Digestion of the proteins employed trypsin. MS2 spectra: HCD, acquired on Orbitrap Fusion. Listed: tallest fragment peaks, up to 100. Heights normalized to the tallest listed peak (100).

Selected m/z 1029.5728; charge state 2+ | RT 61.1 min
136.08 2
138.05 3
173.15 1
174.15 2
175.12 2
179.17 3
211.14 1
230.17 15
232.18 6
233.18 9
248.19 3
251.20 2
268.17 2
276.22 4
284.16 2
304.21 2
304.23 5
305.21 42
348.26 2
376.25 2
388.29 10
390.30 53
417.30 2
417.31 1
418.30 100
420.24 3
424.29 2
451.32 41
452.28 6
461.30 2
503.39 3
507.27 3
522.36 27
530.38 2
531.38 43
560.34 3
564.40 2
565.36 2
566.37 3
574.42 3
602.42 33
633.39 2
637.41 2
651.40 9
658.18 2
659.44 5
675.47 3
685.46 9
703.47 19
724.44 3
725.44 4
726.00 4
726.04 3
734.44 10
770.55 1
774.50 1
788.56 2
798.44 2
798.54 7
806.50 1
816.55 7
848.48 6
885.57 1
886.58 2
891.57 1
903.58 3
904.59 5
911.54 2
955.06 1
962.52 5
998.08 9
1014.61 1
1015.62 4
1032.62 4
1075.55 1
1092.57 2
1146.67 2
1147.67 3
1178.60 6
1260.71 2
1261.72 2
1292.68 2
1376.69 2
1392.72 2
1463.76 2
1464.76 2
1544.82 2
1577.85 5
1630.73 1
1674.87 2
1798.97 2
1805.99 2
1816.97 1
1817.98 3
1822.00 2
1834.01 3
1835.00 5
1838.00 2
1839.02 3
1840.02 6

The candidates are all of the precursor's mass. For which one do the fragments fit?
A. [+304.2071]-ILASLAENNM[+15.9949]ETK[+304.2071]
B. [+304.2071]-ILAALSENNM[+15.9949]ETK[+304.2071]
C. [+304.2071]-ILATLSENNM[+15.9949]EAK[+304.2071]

Answer C: [+304.2071]-ILATLSENNM[+15.9949]EAK[+304.2071].

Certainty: confident
Ions assigned: 451.32 y1, 522.36 y2, 651.40 y3, 798.44 y4, 418.30 b1, 531.38 b2, 602.42 b3, 703.47 b4, 816.55 b5, 903.58 b6, 1032.62 b7, 1146.67 b8, 1260.71 b9, 633.39 y3-H2O, 734.44 y4-CH4SO, 848.48 y5-CH4SO, 962.52 y6-CH4SO, 1178.60 y8-CH4SO, 1392.72 y10-CH4SO, 1463.76 y11-CH4SO, 685.46 b4-H2O, 798.54 b5-H2O, 885.57 b6-H2O, 1014.61 b7-H2O, 390.30 a1, 503.39 a2, 574.42 a3, 675.47 a4, 788.56 a5, 305.21 intact tag, 1147.67 b8 M+1, 1261.72 b9 M+1, 1464.76 y11-CH4SO M+1